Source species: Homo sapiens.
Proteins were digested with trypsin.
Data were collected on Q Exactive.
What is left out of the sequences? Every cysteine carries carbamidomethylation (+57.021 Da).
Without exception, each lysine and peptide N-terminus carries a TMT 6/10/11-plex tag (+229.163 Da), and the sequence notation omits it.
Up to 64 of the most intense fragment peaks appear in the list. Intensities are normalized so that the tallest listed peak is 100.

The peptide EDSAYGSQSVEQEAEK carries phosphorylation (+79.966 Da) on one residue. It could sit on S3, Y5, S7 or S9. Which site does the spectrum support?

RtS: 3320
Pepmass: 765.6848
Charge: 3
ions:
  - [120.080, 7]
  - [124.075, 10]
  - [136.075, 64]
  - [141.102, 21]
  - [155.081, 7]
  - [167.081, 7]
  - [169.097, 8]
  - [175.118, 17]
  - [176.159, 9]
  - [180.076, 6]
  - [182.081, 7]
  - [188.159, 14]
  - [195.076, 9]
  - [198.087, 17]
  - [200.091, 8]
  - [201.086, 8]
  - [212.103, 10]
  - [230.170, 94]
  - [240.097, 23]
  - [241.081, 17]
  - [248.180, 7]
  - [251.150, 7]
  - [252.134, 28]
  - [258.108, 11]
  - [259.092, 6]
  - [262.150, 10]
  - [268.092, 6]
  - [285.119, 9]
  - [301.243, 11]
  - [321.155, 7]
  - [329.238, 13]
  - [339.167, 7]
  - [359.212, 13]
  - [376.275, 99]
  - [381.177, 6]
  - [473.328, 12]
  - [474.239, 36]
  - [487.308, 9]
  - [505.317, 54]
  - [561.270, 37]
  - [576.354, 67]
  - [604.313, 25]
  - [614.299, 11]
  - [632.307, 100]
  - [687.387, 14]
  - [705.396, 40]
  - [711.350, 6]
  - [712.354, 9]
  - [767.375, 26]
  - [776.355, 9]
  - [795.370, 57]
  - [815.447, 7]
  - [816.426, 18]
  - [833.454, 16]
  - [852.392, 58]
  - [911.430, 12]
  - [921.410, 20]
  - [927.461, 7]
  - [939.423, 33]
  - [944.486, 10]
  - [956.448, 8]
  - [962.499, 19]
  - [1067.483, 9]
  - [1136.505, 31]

With the modification on S9 there is a fit to b_7 at 939.423 and b_8 at 1067.483; with it on S7 there is not. b_5 at 795.370, b_6 at 852.392 and b_7 at 939.423 can be matched with the modification on S9, but not with it on Y5. Modification at S9 explains b_4 at 632.307, b_5 at 795.370 and b_6 at 852.392; modification at S3 does not. EDSAYGSQS[+79.9663]VEQEAEK, with S9 as the site.

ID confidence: very high
Explained peaks: {"immonium Y": 136.08, "internal-EA": 201.09, "whole tag": 230.17, "internal-EQ-H2O": 240.10, "internal-EQ": 258.11, "b_1": 359.21, "y_1": 376.28, "b_2": 474.24, "y_2-H2O": 487.31, "y_2": 505.32, "b_3": 561.27, "y_3": 576.35, "a_4": 604.31, "b_4-H2O": 614.30, "b_4": 632.31, "y_4-H2O": 687.39, "y_4": 705.40, "a_5": 767.38, "b_5": 795.37, "y_5-H2O": 815.45, "y_5-NH3": 816.43, "y_5": 833.45, "b_6": 852.39, "a_7": 911.43, "b_7-H2O": 921.41, "b_7": 939.42, "y_6-H2O": 944.49, "y_6": 962.50, "b_8": 1067.48, "b_9-H3PO4": 1136.51}